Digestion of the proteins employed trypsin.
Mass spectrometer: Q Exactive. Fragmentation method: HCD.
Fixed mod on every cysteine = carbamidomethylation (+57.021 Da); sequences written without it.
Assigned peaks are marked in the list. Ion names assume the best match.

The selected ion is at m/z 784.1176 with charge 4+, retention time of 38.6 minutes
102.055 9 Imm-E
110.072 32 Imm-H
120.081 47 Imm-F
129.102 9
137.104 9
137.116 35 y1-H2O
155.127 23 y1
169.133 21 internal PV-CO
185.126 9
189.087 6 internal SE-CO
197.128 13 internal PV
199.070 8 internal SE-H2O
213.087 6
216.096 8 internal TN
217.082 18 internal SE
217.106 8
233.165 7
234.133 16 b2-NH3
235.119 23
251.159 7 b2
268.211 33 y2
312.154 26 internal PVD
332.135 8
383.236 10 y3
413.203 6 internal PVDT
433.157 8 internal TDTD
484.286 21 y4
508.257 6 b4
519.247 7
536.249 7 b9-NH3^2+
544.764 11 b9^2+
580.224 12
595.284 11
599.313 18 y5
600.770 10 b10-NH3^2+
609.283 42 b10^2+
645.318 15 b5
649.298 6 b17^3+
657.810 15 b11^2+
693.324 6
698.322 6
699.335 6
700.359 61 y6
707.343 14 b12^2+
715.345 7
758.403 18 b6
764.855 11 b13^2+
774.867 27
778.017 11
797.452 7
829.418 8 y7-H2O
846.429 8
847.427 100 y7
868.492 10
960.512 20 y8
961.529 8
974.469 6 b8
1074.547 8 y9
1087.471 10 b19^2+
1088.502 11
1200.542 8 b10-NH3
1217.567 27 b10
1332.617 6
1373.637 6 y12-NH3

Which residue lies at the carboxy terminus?
The residue is lysine (K).

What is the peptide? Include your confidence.
NK[Label:13C(6)15N(2)]EQHLSENEPVDTNSDNNLFTDTDLK[Label:13C(6)15N(2)]
Chance of being right: 99%

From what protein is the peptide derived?
Nibrin (NBN, O60934), residues 503 to 529.

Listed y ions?
y1, y2, y3, y4, y5, y6, y7, y8 and y9.